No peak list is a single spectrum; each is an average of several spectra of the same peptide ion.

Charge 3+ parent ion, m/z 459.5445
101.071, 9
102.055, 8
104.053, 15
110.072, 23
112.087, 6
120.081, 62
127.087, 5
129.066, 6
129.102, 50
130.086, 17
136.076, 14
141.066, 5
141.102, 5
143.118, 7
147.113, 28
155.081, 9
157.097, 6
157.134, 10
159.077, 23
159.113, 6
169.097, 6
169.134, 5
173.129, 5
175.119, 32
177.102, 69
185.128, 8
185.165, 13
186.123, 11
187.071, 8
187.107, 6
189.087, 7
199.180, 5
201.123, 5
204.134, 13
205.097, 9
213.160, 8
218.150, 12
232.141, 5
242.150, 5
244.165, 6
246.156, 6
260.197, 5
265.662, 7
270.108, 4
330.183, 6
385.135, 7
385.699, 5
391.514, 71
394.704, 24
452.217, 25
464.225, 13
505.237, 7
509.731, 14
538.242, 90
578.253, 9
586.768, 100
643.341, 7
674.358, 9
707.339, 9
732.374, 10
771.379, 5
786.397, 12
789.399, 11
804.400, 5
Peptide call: GFPGDDEEAQRR
P(correct): 99%
Formula: C56H85N19O22; Bond coverage: 8 of 11; Protein's organism: Escherichia coli; Stretches of unproven order: G1-F2, A9-R11
Ions assigned: {"imm(Q)": 101.07, "imm(E)": 102.06, "imm(R-NH3)": 112.09, "imm(F)": 120.08, "internal PG-CO": 127.09, "internal PG": 155.08, "y_1": 175.12, "a_2": 177.10, "b_2": 205.10, "y_4(2+)": 265.66, "internal PGD": 270.11, "y_5(2+)": 330.18, "internal PGDD": 385.14, "y_6-H2O(2+)": 385.70, "y_10(3+)": 391.51, "y_6(2+)": 394.70, "y_7(2+)": 452.22, "y_8(2+)": 509.73, "y_9(2+)": 538.24, "y_10-NH3(2+)": 578.25, "y_10(2+)": 586.77, "y_6-NH3": 771.38}

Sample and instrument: Source organism: Escherichia coli. Precursors were fragmented using HCD.